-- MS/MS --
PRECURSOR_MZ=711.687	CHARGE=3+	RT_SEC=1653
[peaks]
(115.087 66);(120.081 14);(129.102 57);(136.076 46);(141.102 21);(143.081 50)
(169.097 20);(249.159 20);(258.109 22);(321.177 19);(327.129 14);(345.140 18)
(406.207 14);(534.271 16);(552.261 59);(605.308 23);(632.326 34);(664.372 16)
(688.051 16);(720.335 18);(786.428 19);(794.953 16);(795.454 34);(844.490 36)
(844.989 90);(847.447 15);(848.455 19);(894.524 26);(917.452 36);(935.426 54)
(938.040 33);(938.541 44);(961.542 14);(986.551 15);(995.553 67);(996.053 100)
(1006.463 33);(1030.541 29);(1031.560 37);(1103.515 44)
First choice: IKWQTEMLPAGGTDAGAMQK
P(correct): 0.90
PTMs: none
Intensity explained: 28%
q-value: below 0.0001
Protein: Peptidase M42 family protein (Amuc_0867, B2UQG5)
Location: 280-299
Order not shown by the fragments: I1-M7, G11-T13, G16-K20
Labelled peaks: 552.261 = y12++, 129.102 = y1-H2O, 935.426 = y10, 1103.515 = y12, 917.452 = b7, 1006.463 = y11, 1030.541 = b8, 605.308 = y6, 720.335 = y7, 534.271 = y5
Probable second peptide in the scan: AADSVVEELKKISKPVDSSK [z=3] - 143.081 = b2, 258.109 = b3, 321.177 = y3, 345.140 = b4, 632.326 = y6, 847.447 = y8

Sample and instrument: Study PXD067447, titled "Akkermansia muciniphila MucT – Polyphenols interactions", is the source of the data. The biological material was derived from Akkermansia muciniphila ATCC BAA-835. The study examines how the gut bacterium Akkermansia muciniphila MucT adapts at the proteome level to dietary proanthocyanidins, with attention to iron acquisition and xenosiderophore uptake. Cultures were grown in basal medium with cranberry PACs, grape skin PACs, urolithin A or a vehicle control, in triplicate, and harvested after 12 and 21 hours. Proteins were digested with trypsin. Fragmentation was carried out by HCD, with Orbitrap Exploris 480 as the instrument.